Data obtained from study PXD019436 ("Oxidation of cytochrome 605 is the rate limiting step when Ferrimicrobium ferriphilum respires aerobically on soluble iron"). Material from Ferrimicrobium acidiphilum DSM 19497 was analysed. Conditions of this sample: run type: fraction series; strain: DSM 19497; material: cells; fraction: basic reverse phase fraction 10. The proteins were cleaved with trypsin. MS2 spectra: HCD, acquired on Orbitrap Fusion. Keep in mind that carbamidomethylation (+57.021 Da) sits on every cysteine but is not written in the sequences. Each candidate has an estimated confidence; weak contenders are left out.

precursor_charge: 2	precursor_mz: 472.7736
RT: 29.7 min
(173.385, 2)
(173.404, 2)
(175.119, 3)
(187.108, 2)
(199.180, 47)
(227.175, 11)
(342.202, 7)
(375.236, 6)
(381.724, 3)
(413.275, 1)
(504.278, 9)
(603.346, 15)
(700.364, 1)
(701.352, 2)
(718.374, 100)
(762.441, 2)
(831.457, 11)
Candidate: LIDVQ(deam)SLR, probability 99%
Calculated monoisotopic mass: 943.5338 Da | Error: -1.3 ppm | Intensity explained: 95% | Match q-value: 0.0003 | Protein: Cna protein B-type domain protein (FEAC_27460, A0A0D8FQT9) | Residues: 366-373 | Species: Ferrimicrobium acidiphilum | Measured neutral mass: 943.533 Da
Matched peaks: 175.119: y1; 199.180: a2; 227.175: b2; 342.202: b3; 375.236: y3; 504.278: y4; 603.346: y5; 700.364: y6-H2O; 701.352: y6-NH3; 718.374: y6; 831.457: y7